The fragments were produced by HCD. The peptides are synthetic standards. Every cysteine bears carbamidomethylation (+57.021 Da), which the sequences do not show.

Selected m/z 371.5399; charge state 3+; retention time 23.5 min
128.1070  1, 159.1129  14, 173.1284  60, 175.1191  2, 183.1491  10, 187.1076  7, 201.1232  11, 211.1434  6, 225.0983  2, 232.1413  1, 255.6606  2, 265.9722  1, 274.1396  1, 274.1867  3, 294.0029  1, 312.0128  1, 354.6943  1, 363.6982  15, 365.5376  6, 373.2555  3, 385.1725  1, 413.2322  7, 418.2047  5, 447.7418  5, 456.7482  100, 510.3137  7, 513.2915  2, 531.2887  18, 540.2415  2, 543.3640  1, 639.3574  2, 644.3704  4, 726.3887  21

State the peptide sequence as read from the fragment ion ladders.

At charge 3+, a precursor m/z of 371.5399 gives a neutral mass of 1111.598 Da.

Here is the y series, read from the C-terminus and starting from water plus a proton (19.018):
y1 175.1191: +156.1013 = R
y2 274.1867: +99.0676 = V
y3 373.2555: +99.0688 = V
y4 510.3137: +137.0582 = H
y5 639.3574: +129.0437 = E
y6 726.3887: +87.0313 = S
Last y ion to whole peptide (MH+): 386.22 = a gap, not read here

Partial sequence: {386.22}SEHVVR.

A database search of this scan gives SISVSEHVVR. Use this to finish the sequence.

SISV weighs 386.217, for the gap of 386.22.
Its calculated mass is 1111.599 Da, and the precursor gives 1111.598.

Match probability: 0.99
Peak identities:
SV-CO internal 159.1129
a(2) 173.1284
y(1) 175.1191
SV internal 187.1076
b(2) 201.1232
y(4)++ 255.6606
SVS internal 274.1396
y(2) 274.1867
y(6)-H2O++ 354.6943
y(6)++ 363.6982
p-H2O+++ 365.5376
y(3) 373.2555
y(7)++ 413.2322
y(8)-H2O++ 447.7418
y(8)++ 456.7482
y(4) 510.3137
y(9)++ 513.2915
y(5) 639.3574
y(6) 726.3887